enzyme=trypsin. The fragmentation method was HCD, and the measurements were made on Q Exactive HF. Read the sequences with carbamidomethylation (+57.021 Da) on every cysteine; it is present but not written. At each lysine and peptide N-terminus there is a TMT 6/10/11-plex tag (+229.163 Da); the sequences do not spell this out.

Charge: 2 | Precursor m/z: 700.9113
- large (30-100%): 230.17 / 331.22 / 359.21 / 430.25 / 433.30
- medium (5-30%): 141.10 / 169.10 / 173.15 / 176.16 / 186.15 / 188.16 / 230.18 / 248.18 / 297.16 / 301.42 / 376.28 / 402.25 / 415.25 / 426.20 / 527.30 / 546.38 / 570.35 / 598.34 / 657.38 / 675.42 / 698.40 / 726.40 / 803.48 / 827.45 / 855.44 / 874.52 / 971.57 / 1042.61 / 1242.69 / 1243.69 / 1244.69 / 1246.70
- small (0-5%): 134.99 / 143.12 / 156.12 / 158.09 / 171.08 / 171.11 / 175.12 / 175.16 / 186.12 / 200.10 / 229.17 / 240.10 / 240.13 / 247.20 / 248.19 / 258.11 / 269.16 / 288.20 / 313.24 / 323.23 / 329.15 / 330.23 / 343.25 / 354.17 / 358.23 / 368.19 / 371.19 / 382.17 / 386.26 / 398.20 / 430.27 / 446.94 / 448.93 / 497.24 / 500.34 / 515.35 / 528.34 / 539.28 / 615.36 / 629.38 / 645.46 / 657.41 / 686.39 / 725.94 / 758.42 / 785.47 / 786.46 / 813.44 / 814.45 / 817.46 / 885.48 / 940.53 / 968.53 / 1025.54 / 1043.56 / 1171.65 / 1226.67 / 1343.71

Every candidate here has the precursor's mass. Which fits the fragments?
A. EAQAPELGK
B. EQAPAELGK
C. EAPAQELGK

Choice C, EAPAQELGK. In terms of matched b and y ions, the counts are 12 for A, 10 for B and 16 for C.

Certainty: 0.99
Interpreted peaks:
| m/z | ion |
|---|---|
| 141.10 | int. AP-28 |
| 143.12 | int. LG-28 |
| 169.10 | int. AP |
| 171.11 | int. LG |
| 200.10 | int. AQ |
| 230.17 | intact tag |
| 240.10 | int. QE-18 |
| 240.13 | int. APA |
| 258.11 | int. QE |
| 297.16 | int. PAQ |
| 329.15 | int. AQE |
| 331.22 | a1 |
| 359.21 | b1 |
| 368.19 | int. APAQ |
| 371.19 | int. QEL |
| 376.28 | y1 |
| 402.25 | a2 |
| 426.20 | int. PAQE |
| 430.25 | b2 |
| 433.30 | y2 |
| 527.30 | b3 |
| 539.28 | int. PAQEL |
| 546.38 | y3 |
| 570.35 | a4 |
| 598.34 | b4 |
| 657.41 | y4-18 |
| 675.42 | y4 |
| 698.40 | a5 |
| 726.40 | b5 |
| 785.47 | y5-18 |
| 786.46 | y5-17 |
| 803.48 | y5 |
| 827.45 | a6 |
| 855.44 | b6 |
| 874.52 | y6 |
| 940.53 | a7 |
| 968.53 | b7 |
| 971.57 | y7 |
| 1025.54 | b8 |
| 1042.61 | y8 |